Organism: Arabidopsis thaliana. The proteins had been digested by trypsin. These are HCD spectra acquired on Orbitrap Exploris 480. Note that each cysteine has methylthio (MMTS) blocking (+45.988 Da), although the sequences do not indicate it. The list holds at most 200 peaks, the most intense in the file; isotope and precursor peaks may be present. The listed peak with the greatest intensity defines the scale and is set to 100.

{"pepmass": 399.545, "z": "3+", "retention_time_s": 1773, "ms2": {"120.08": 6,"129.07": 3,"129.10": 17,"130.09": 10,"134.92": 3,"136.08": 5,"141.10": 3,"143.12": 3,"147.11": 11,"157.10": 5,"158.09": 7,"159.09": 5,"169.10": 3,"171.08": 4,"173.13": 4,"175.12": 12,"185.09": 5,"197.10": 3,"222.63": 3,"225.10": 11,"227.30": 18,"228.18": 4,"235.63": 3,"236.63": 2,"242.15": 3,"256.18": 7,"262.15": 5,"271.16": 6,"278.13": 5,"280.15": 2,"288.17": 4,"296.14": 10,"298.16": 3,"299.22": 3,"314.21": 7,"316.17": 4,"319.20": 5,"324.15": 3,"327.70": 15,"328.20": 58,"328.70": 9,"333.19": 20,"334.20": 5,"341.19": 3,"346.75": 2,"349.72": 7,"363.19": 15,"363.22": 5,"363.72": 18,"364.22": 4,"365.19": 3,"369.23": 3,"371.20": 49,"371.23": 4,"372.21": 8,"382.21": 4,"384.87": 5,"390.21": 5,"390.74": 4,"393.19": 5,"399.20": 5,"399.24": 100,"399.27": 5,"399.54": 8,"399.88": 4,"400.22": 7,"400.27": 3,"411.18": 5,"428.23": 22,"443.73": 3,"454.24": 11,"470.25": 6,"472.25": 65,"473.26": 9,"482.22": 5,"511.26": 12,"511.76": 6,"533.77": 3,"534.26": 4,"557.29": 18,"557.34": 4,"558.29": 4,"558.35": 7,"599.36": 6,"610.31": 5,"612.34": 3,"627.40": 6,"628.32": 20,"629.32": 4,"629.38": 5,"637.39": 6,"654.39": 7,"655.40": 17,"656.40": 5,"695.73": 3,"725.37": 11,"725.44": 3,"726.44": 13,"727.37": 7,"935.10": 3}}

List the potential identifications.
RVDTPASHWK
Probability correct: 0.99

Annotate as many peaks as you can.
120.08 [b2-NH3++], 129.10 [y1-H2O], 130.09 [y1-NH3], 147.11 [y1], 159.09 [imm W], 228.18 [a2], 235.63 [y3++], 236.63 [b4++], 256.18 [b2], 278.13 [int. ASH-H2O], 296.14 [int. ASH], 316.17 [y2-NH3], 333.19 [y2], 334.20 [y2 isotope], 363.19 [y6++], 371.20 [b3], 372.21 [b3 isotope], 393.19 [int. PASH], 399.54 [parent+++], 399.88 [parent+++ isotope], 411.18 [int. SHW], 454.24 [b4-H2O], 470.25 [y3], 472.25 [b4], 473.26 [b4 isotope], 482.22 [int. ASHW], 557.29 [y4], 558.29 [y4 isotope], 610.31 [y5-H2O], 628.32 [y5], 629.32 [y5 isotope], 725.37 [y6], 727.37 [b7]

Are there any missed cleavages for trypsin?
Missed sites: 1, after R1.

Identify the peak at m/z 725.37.
The identity of the m/z 725.37 peak is y6: the last 6 residues (PASHWK), charge 1+.

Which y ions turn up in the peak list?
y1, y2, y3, y4, y5 and y6.

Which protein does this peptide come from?
Probable pectate lyase 1 (At1g04680, Q940Q1), residues 360 to 369.